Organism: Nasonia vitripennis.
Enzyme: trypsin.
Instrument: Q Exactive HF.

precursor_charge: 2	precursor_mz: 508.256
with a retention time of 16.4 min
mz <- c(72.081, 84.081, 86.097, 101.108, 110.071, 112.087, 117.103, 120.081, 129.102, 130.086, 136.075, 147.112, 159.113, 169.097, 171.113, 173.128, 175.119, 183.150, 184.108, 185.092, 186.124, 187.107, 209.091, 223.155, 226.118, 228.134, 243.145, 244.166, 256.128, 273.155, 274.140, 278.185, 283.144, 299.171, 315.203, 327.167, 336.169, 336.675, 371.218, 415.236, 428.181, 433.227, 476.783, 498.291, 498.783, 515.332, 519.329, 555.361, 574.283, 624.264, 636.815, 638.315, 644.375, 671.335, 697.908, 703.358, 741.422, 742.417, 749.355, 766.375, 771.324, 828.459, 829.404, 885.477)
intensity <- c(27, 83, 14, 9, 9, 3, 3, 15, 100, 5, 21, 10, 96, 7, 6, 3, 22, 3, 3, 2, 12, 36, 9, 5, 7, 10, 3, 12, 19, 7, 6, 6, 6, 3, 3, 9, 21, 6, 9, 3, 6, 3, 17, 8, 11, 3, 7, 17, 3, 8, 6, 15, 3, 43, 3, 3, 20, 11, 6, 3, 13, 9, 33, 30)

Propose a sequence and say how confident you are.
SVSAPSGDAPK
Posterior probability: 0.99

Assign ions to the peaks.
147.112 [y(1)], 244.166 [y(2)], 315.203 [y(3)], 574.283 [y(6)], 671.335 [y(7)], 336.169 [y(7)++], 829.404 [y(9)], 187.107 [b(2)], 274.140 [b(3)], 129.102 [y(1)-H2O], 130.086 [y(1)-NH3], 169.097 [b(2)-H2O], 256.128 [b(3)-H2O], 327.167 [b(4)-H2O], 159.113 [a(2)], 72.081 [Imm-V], 84.081 [Imm-K-NH3], 101.108 [Imm-K]
Probable co-eluting peptide: KGSPEQVLR [z=2] - 175.119 [y(1)], 186.124 [b(2)], 273.155 [b(3)], 515.332 [y(4)], 644.375 [y(5)], 741.422 [y(6)], 828.459 [y(7)], 885.477 [y(8)]